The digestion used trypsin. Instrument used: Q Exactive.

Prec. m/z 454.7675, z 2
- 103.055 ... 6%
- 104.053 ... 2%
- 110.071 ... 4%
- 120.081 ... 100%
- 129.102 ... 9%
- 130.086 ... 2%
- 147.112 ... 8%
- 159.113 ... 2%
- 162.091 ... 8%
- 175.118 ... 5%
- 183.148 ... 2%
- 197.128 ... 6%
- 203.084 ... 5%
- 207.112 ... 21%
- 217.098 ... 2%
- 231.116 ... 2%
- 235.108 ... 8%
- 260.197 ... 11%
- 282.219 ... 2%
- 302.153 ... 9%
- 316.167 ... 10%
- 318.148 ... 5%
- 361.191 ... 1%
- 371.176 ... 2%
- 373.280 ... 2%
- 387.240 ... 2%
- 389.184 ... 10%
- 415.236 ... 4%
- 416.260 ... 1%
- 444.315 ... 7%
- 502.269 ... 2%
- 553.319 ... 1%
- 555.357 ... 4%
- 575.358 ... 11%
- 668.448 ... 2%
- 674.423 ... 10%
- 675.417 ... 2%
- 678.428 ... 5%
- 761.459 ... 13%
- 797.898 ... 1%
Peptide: FSVMAILK - 99%
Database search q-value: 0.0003; Order not fixed by the main ion series: none
Fragment ions: [(104.053, "M immonium"), (120.081, "F immonium"), (129.102, "y1-H2O"), (130.086, "y1-NH3"), (147.112, "y1"), (203.084, "internal MA"), (207.112, "a2"), (217.098, "b2-H2O"), (231.116, "internal VM"), (235.108, "b2"), (260.197, "y2"), (302.153, "internal VMA"), (316.167, "b3-H2O"), (318.148, "internal SVM"), (373.280, "y3"), (389.184, "internal SVMA"), (415.236, "internal VMAI"), (444.315, "y4"), (575.358, "y5"), (674.423, "y6"), (761.459, "y7")]